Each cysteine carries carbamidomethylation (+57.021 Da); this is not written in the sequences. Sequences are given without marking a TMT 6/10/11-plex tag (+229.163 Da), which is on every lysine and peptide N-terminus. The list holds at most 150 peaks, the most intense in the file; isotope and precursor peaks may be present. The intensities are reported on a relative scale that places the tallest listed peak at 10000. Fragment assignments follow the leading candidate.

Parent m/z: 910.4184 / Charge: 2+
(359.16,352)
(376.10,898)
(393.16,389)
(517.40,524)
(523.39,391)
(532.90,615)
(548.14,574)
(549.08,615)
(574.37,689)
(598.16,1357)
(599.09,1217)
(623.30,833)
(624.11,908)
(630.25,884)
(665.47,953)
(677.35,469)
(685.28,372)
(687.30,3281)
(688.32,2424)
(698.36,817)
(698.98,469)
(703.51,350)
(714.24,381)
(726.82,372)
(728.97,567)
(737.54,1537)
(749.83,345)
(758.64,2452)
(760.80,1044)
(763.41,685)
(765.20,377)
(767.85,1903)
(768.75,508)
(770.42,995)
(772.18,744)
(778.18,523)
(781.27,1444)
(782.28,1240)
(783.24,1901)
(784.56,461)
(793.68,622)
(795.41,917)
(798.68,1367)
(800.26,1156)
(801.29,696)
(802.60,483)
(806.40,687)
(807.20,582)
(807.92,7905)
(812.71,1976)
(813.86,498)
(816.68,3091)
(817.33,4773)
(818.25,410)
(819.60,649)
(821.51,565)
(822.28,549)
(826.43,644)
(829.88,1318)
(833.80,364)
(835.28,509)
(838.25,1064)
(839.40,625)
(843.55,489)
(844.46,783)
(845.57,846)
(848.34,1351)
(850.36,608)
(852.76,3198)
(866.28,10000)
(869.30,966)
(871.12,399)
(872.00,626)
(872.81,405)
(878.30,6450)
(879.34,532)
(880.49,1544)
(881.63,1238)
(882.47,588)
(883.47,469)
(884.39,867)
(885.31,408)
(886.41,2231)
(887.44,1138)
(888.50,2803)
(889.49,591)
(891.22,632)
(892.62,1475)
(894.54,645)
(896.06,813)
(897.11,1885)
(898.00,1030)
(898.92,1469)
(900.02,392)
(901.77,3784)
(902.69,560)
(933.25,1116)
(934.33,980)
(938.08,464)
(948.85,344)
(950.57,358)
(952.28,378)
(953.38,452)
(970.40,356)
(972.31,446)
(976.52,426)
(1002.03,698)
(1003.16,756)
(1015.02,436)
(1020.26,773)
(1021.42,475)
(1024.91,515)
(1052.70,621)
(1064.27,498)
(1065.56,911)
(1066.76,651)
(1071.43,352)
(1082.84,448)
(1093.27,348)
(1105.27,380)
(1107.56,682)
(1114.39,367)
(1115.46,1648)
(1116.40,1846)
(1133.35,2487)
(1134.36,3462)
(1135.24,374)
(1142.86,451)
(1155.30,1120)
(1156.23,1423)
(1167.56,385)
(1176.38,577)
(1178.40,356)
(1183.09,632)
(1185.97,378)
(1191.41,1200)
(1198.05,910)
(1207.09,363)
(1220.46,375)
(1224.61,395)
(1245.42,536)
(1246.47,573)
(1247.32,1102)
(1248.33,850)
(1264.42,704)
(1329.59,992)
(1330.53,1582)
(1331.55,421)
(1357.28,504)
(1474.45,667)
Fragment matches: no ion series assigned
Proposed sequence: no confident match
Neutral mass: 1818.822 Da

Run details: The biological source of the sample is Homo sapiens. Sample details: material: liver biopsy; clinical group: chronic hepatitis C virus infection; treatment: before and after direct-acting antiviral therapy mixed in TMT plex. MS used: Orbitrap Fusion. Expect fragment mass errors of up to 0.5 m/z.